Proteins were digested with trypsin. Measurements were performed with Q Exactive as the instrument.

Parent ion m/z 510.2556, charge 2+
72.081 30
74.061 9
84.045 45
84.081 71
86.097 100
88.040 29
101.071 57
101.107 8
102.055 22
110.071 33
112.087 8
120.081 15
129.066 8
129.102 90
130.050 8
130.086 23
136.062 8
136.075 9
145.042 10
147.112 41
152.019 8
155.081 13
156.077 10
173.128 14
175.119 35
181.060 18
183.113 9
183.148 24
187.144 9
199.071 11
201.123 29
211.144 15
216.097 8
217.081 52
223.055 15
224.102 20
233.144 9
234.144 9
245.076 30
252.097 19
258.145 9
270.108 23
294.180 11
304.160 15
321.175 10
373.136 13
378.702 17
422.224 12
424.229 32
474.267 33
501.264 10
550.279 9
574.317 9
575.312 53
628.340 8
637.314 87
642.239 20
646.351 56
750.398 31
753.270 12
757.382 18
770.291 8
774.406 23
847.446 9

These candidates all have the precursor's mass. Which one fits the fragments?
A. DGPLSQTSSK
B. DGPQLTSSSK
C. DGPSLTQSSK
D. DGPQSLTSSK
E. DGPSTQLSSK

A, peptide DGPLSQTSSK.

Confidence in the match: 0.99
Ions assigned:
74.061  T immonium
84.045  Q-NH3 immonium
84.081  K-NH3 immonium
86.097  L/I immonium
88.040  a1
101.071  Q immonium
101.107  K immonium
129.102  y1-H2O
130.086  y1-NH3
147.112  y1
234.144  y2
252.097  b3-H2O
270.108  b3
321.175  y3
422.224  y4
424.229  y8++
550.279  y5
637.314  y6
750.398  y7
847.446  y8